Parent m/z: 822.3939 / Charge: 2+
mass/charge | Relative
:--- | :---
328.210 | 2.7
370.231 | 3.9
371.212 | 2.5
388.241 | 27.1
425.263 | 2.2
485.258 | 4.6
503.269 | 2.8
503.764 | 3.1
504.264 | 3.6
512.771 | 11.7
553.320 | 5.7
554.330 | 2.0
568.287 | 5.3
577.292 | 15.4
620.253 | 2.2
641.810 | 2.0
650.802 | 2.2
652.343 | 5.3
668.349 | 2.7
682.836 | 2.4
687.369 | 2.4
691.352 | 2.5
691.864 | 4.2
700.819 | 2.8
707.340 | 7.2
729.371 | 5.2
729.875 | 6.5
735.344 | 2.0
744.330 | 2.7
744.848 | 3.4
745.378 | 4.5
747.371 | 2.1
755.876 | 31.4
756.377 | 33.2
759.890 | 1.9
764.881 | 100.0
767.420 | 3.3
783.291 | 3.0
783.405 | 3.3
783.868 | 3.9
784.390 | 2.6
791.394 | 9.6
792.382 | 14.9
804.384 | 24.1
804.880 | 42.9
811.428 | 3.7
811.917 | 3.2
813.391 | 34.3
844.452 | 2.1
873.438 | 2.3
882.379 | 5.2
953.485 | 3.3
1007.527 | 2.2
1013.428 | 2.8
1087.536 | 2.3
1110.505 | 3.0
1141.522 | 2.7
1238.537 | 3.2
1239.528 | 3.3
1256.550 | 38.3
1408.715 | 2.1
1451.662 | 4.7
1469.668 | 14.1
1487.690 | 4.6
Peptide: DFVEEYVMKDGRR
Probability correct: 99%
Next best: n/a
PTMs: none; Formula: C71H110N20O23S; Calculated mass: 1642.7773 Da; Mass error: -2.5 ppm; Cleavages seen: 10 of 12; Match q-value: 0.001
Assignments: 388.241 is y3; 503.269 is y4; 512.771 is y8^2; 577.292 is y9^2; 641.810 is y10^2; 691.352 is y11^2; 764.881 is y12^2; 620.253 is b5; 882.379 is b7; 1013.428 is b8; 1141.522 is b9; 1256.550 is b10; 1469.668 is b12; 735.344 is b12^2; 370.231 is y3-18; 371.212 is y3-17; 485.258 is y4-18; 745.378 is y6-17; 844.452 is y7-17; 503.764 is y8-18^2; 568.287 is y9-18^2; 682.836 is y11-17^2; 755.876 is y12-18^2; 1238.537 is b10-18; 1239.528 is b10-17; 1451.662 is b12-18; 813.391 is precursor-18^2; 504.264 is y8-18^2 M+1; 756.377 is y12-18^2 M+1

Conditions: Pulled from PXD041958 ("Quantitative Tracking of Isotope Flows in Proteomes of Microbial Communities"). Chemoautotrophic acid mine drainage biofilms grown in laboratory bioreactors with (15NH4)2SO4 as nitrogen source; whole-cell protein extract digested and analysed by LC-MS/MS on an LTQ Orbitrap Velos with Orbitrap MS2. Sample conditions: organism: acid mine drainage microbial community; material: biofilm; time: time point 0; setting: laboratory bioreactor, 40 °C, aerobic. Peptides were generated by digestion with trypsin. Spectra from LTQ Orbitrap Velos, fragmentation method CID.